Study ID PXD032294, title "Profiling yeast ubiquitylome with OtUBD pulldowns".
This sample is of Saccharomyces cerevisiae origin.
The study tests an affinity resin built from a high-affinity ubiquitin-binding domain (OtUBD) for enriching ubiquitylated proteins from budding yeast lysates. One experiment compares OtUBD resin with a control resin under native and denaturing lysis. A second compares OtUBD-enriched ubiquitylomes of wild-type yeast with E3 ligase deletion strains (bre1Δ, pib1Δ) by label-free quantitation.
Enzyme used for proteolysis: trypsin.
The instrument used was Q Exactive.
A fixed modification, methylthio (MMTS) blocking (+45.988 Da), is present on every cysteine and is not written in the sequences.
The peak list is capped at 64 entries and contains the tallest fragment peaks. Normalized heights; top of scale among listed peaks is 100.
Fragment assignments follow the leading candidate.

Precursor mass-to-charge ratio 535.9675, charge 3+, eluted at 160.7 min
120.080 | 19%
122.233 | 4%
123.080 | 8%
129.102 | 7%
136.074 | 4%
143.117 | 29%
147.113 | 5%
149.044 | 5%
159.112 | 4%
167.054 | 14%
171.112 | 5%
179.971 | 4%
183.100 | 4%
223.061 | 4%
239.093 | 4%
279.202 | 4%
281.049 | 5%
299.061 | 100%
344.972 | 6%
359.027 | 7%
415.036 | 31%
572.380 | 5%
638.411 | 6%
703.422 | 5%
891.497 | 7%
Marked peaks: y1 at 147.113; y5 at 572.380; y6 at 703.422; y8 at 891.497; b2 at 171.112; y1-H2O at 129.102; a2 at 143.117
Potential peptides:
#1 AVSSSGLLSTMAQLIK (prob. 0.90)
Mods: none; Monoisotopic mass: 1604.8807 Da; Mass error: -0.0 ppm; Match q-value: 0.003; Protein match: Low-affinity phosphate transporter PHO91 (PHO91, P27514); Position in protein: 755-770; Organism: Saccharomyces cerevisiae; Precursor neutral mass: 1604.881 Da